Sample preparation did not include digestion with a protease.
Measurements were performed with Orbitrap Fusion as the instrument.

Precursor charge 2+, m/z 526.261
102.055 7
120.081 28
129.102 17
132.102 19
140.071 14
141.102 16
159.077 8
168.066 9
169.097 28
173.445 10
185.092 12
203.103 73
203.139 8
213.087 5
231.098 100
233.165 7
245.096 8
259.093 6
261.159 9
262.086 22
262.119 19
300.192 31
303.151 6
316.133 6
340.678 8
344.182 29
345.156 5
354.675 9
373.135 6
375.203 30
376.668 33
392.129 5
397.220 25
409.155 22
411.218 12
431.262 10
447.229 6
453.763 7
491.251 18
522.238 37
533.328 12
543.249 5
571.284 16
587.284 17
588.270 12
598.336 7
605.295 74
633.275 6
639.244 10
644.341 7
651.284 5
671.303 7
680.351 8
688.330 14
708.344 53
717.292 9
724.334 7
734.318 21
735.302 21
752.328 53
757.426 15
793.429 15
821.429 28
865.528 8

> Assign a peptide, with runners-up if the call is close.
TEIFNM(ox)PAI (prob. 99%)

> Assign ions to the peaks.
immonium E 102.06 | immonium F 120.08 | y1 132.10 | internal PA-CO 141.10 | internal PA 169.10 | a2 203.10 | y2 203.14 | b2-H2O 213.09 | b2 231.10 | internal IF-CO 233.17 | internal M(ox)P 245.10 | internal IF 261.16 | internal NM(ox) 262.09 | internal FN 262.12 | y3 300.19 | internal M(ox)PA 316.13 | b3 344.18 | internal IFN 375.20 | internal FNM(ox) 409.16 | y4 447.23 | b4 491.25 | internal IFNM(ox) 522.24 | b5-H2O 587.28 | b5-NH3 588.27 | b5 605.30 | y6-CH4SO 644.34 | b6-CH4SO 688.33 | y6 708.34 | a6 724.33 | b6-H2O 734.32 | b6-NH3 735.30 | b6 752.33 | y7-CH4SO 757.43 | y7 821.43

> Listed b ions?
b2, b3, b4, b5 and b6.